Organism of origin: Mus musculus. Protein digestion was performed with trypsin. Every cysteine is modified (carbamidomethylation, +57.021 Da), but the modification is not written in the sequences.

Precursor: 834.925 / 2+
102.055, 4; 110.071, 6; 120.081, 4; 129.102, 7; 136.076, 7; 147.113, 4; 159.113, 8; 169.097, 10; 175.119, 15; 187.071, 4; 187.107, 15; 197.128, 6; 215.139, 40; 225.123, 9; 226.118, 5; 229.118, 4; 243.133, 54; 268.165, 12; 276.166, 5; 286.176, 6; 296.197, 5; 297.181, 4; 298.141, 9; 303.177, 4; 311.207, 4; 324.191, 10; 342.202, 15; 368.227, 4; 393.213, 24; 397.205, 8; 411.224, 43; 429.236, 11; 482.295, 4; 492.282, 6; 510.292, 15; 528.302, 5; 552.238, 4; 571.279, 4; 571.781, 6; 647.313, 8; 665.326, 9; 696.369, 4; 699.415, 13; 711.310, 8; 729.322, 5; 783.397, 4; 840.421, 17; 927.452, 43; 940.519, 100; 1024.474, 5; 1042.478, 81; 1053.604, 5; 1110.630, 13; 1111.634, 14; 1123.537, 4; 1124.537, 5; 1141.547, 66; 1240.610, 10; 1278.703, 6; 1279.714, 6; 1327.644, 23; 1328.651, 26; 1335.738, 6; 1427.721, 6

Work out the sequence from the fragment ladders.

Precursor (2+) at m/z 834.925: neutral mass 1667.835 Da.

y ladder, read from the C-terminal end, beginning with water plus a proton (19.018):
y1 175.119: +156.101 = R
y2 276.166: +101.047 = T
y(n) 696.369: +420.203 = an unread stretch
y(n) 783.397: +87.028 = S
y(n) 840.421: +57.024 = G
y(n) 927.452: +87.031 = S
y(n) 1042.478: +115.026 = D
y(n) 1141.547: +99.069 = V
y(n) 1240.610: +99.063 = V
y(n) 1327.644: +87.034 = S
From the end of the y ladder to the whole peptide (MH+): 341.20 = an unread stretch

Starting from a proton (1.007), the b series reads from the N-terminus:
b2 243.133: +242.126 = a gap consistent with E + L/I, or K + N
b3 342.202: +99.069 = V
b4 429.236: +87.034 = S
b5 528.302: +99.066 = V

Together the steps give [242.126 Da]VSVVDSGS[420.203 Da]TR, with each open stretch written as its mass.

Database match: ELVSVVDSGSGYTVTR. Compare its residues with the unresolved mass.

- EL: calculated 242.127, observed 242.126
- GYTV: calculated 420.201, observed 420.203
The whole peptide comes to 1667.837 Da, against 1667.835 measured.

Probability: 99%
Annotated peaks: 175.119: y1 | 276.166: y2 | 696.369: y6 | 783.397: y7 | 840.421: y8 | 927.452: y9 | 1042.478: y10 | 1141.547: y11 | 571.279: y11++ | 1240.610: y12 | 1327.644: y13 | 243.133: b2 | 342.202: b3 | 429.236: b4 | 528.302: b5 | 1024.474: y10-H2O | 1123.537: y11-H2O | 225.123: b2-H2O | 324.191: b3-H2O | 411.224: b4-H2O | 510.292: b5-H2O | 102.055: a1 | 215.139: a2 | 159.113: internal VS-CO | 169.097: internal VS-H2O | 187.107: internal VS | 268.165: internal VSV-H2O | 286.176: internal VSV | 136.076: immonium Y | 571.781: y11++ M+1 | 1124.537: y11-H2O M+1 | 1328.651: y13 M+1